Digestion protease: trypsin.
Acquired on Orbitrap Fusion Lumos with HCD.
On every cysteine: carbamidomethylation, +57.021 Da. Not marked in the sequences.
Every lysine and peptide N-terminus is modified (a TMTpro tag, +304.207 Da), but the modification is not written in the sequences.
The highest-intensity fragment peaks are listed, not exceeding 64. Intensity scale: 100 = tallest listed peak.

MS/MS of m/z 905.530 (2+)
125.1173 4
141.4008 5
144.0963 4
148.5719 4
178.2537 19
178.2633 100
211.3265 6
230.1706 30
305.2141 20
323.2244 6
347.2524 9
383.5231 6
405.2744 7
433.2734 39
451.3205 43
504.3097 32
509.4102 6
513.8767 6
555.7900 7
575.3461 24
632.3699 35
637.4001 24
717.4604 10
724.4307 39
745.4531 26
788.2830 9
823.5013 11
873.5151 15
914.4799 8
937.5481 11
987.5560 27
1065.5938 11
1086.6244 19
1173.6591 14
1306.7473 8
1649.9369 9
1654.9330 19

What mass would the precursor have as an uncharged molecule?
Using (m/z − 1.00728) × 2, the mass is 1809.045 Da.

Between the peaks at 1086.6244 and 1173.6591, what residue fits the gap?
The gap equals 87.0347 and corresponds to serine (S), which has a residue mass of 87.0320.

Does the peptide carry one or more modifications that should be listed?
Negative.

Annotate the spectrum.
y(1) +K (451.3205); y(2) +W (637.4001); y(3) +S (724.4307); y(4) +V (823.5013); y(5) +N (937.5481); y(6) +Q (1065.5938); y(9) +AGI (1306.7473); b(1) +Q (433.2734); b(2) +A (504.3097); b(3) +A (575.3461); b(4) +G (632.3699); b(5) +I (745.4531); b(6) +Q (873.5151); b(7) +N (987.5560); b(8) +V (1086.6244); b(9) +S (1173.6591); a(1) (405.2744); a(5) (717.4604); cleaved tag (305.2141)

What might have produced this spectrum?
{"QAAGIQNVSWK": 0.99}

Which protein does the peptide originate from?
Ubiquinone biosynthesis monooxygenase COQ6, mitochondrial (Coq6, Q8R1S0), residues 224 to 234.

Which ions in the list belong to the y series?
y1, y2, y3, y4, y5, y6 and y9.